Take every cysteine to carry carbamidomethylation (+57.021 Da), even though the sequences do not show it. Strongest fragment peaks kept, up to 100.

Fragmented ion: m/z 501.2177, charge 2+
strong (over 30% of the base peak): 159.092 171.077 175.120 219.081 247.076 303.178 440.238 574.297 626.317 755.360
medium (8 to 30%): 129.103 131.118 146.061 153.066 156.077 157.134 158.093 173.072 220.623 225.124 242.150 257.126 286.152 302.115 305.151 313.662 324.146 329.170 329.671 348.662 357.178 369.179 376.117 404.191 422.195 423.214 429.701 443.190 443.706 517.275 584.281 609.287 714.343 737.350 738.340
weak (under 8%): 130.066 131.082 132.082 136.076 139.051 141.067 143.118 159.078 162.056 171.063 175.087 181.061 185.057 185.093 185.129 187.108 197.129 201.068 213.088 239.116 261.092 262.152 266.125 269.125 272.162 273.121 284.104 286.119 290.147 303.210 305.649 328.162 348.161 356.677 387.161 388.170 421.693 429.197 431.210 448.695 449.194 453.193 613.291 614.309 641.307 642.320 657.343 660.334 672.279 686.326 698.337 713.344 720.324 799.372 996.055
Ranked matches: {"DMQ(deam)WHQR": "confident"}
Theoretical neutral mass: 1000.4185 Da
Precursor mass error: +2.3 ppm
Explained intensity: 52%
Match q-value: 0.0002
Species: Homo sapiens
Neutral mass: 1000.421 Da
Peak annotations:
- 175.120: y1
- 303.178: y2
- 440.238: y3
- 626.317: y4
- 313.662: y4^2
- 755.360: y5
- 443.706: y6^2
- 247.076: b2
- 376.117: b3
- 158.093: y1-NH3
- 286.152: y2-NH3
- 423.214: y3-NH3
- 609.287: y4-NH3
- 305.151: y4-NH3^2
- 738.340: y5-NH3
- 219.081: a2
- 261.092: int(MQ(deam))
- 266.125: int(HQ)
- 324.146: int(WH)
- 453.193: int(Q(deam)WH)
- 159.092: imm W

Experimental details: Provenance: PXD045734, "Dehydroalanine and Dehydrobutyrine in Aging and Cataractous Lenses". The sample was prepared from Homo sapiens. Sample conditions: material: lens fiber cells; extract: urea-insoluble fraction; lens region: outer nucleus. Enzymatic digestion was performed using trypsin. For these measurements the instrument was Q Exactive and fragmentation was done by HCD.